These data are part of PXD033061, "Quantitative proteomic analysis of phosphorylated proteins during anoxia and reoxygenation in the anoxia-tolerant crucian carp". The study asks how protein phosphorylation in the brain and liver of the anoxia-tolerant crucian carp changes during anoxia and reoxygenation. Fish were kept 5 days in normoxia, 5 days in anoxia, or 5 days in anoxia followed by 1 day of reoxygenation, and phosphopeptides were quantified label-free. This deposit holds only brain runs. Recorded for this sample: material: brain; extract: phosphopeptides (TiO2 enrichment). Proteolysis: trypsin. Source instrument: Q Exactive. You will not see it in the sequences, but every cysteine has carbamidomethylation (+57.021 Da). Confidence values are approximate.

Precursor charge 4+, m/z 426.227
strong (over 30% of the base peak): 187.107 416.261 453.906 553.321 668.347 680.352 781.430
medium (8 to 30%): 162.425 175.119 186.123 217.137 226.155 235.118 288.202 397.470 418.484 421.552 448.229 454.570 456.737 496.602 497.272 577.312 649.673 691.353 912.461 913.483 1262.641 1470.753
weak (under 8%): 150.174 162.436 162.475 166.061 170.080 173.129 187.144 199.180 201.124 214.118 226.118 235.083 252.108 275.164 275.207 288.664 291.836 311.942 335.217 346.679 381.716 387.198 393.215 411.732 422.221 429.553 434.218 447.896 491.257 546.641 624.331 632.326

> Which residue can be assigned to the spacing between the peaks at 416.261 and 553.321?
The gap comes to 137.060. The residue that fits is histidine (H), residue mass 137.059.

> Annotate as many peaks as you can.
[(553.321, "y4"), (187.107, "a2"), (668.347, "y5"), (453.906, "y11^3"), (416.261, "y3"), (781.430, "y6"), (680.352, "y11^2"), (448.229, "y7-17^2"), (496.602, "y12^3"), (1470.753, "y12-17"), (175.119, "y1"), (288.202, "y2"), (235.118, "internal PH"), (456.737, "y7^2"), (1262.641, "y10"), (421.552, "y10^3"), (577.312, "b5"), (186.123, "internal NV-28"), (691.353, "b6"), (397.470, "y13^4"), (226.155, "internal KP"), (497.272, "y8-18^2"), (429.553, "b11^3"), (252.108, "internal HN"), (214.118, "internal NV"), (387.198, "b7-17^2")]

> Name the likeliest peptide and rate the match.
DVKPHNVMIDHQLR, secure